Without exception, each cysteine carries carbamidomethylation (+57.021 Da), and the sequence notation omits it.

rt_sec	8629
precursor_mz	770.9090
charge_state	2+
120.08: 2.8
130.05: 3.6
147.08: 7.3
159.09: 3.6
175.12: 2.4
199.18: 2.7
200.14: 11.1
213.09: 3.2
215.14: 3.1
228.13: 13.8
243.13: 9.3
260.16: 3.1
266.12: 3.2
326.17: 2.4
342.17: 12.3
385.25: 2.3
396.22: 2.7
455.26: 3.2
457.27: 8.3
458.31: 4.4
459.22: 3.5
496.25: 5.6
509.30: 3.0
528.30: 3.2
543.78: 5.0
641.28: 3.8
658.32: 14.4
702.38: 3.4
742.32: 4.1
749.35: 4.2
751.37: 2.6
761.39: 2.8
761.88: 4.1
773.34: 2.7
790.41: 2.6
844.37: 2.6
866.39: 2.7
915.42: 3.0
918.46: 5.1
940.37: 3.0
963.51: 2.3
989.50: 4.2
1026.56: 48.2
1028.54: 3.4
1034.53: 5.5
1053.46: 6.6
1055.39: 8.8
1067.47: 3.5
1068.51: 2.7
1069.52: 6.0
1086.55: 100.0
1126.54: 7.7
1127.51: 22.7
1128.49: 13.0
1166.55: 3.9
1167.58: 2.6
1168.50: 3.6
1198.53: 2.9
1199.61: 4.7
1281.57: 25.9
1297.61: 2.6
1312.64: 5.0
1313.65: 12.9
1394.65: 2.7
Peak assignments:
* 175.12 = y1 +R
* 790.41 = y7
* 918.46 = y9 +GA
* 989.50 = y10 +A
* 1086.55 = y11 +P
* 543.78 = y11^2
* 228.13 = b2 +NI
* 455.26 = b4 +NI
* 1069.52 = y11-17
* 200.14 = a2
* 396.22 = internal NIPA
Rank 1: NINIPAGASEGTQIR
Estimated confidence: 0.99
Monoisotopic mass: 1539.8005 Da
Mass error: +1.9 ppm
Matched intensity: 32%
Bond coverage: 6 of 14
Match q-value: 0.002
Source protein: Chaperone protein DnaJ (dnaJ, A0A0V8RSQ7)
Position in protein: 213-227
Measured neutral mass: 1539.803 Da
Termini: one end was not made by the enzyme
Residues whose order the peaks leave open: N1-I2, N3-I4, G7-A8, S9-I14

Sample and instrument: Source organism: Schaalia odontolytica. Cells grown 24 h in BHI; SDS boiling, freeze-thaw and washes to purify cell walls; mutanolysin release of cell wall proteins; FASP trypsin digestion; C18 cleanup; nanoLC-MS/MS on Orbitrap Fusion. Sample conditions: material: cell wall; medium: brain heart infusion (BHI) broth; time: 24 h growth; extract: mutanolysin-released cell wall proteins. Digestion enzyme: trypsin. The experiment used Orbitrap Fusion as its mass spectrometer.